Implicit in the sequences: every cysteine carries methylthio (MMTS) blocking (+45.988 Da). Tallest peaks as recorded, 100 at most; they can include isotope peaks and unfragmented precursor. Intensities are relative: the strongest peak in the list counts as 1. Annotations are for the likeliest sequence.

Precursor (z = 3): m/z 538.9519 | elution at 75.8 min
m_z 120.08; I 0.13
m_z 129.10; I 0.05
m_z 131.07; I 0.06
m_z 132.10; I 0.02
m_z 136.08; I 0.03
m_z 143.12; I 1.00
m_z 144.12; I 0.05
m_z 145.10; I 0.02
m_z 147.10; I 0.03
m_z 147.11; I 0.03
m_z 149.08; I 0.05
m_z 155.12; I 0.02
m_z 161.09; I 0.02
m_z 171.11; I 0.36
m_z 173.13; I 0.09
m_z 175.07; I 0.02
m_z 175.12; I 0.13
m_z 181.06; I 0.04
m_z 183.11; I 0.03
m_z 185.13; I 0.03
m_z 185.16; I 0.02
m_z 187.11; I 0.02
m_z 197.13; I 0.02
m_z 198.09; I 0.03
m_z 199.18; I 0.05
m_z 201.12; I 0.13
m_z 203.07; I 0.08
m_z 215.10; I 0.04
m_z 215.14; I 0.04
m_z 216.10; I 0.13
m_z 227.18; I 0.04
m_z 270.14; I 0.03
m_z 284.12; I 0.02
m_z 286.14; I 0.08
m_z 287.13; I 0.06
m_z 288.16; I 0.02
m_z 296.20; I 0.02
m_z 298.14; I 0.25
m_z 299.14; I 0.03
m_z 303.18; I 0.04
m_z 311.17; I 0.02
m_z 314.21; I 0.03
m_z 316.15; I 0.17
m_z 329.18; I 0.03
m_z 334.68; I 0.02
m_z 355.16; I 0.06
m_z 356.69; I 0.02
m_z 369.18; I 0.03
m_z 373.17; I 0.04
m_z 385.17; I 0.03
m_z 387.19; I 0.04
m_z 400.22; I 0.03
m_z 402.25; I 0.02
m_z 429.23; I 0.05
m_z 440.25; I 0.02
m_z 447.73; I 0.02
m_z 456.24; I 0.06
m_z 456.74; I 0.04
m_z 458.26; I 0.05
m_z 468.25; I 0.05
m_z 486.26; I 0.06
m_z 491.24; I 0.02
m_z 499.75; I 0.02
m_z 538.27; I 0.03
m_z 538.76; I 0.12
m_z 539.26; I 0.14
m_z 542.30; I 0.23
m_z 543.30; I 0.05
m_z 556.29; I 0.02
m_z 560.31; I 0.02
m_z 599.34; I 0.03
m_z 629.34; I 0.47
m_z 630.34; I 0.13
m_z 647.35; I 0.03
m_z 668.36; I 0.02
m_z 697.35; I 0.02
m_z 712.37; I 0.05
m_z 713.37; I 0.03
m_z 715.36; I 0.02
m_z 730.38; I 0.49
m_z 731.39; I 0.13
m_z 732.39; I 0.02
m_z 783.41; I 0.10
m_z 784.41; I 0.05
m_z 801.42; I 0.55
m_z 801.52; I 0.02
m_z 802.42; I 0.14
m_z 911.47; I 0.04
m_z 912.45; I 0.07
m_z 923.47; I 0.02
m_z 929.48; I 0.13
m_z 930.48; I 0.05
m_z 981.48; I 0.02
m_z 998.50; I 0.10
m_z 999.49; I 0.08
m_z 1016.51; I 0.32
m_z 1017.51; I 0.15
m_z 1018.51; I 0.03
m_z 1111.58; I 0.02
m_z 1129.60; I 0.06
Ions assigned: nothing assigned
Potential peptides: not identified
Neutral mass: 1613.834 Da

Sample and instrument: The sample analysed here came from Marchantia polymorpha. Proteins were subjected to digestion with trypsin. Peptides were fragmented with HCD and the spectra were recorded on Orbitrap Exploris 480.